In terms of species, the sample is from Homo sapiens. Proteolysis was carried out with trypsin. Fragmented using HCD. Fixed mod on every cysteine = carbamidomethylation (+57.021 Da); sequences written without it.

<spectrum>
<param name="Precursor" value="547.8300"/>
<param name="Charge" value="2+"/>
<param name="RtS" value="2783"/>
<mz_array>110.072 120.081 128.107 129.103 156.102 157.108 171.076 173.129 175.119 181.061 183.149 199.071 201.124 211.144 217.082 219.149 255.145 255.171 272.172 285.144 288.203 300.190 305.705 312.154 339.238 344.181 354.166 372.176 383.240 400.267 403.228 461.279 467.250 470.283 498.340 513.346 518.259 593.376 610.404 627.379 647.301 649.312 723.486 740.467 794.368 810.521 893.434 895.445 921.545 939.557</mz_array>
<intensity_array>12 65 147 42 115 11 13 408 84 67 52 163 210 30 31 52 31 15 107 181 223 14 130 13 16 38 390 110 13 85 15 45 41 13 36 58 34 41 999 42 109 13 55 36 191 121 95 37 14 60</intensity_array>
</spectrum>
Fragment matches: 175.119 is y1 +R, 272.172 is y2 +P, 400.267 is y3 +K, 513.346 is y4 +I, 610.404 is y5 +P, 305.705 is y5²⁺, 723.486 is y6 +L, 810.521 is y7 +S, 939.557 is y8 +E, 470.283 is y8²⁺, 156.102 is b1 +[Acetyl]-I, 285.144 is b2 +E, 372.176 is b3 +S, 157.108 is y1-H2O, 255.145 is y2-NH3, 383.240 is y3-NH3, 593.376 is y5-NH3, 921.545 is y8-H2O, 461.279 is y8-H2O²⁺, 354.166 is b3-H2O, 467.250 is b4-H2O, 128.107 is a1, 344.181 is a3, 173.129 is int(SL-CO), 183.149 is int(LP-CO), 199.071 is int(ES-H2O), 201.124 is int(SL), 211.144 is int(LP), 217.082 is int(ES), 339.238 is int(PIK)
Match: [Acetyl]-IESLPIKPR 90%
Modifications: acetylation on the N-terminus
Elemental formula: C50H87N13O14
Calculated mass: 1093.6495 Da
Precursor mass error: -3.7 ppm
Share of listed intensity explained: 77%
Protein match: Collagen alpha-1(IX) chain (COL9A1, P20849)
Protein positions: 201-209
Neutral mass: 1093.645 Da
Residues the ladder does not order: none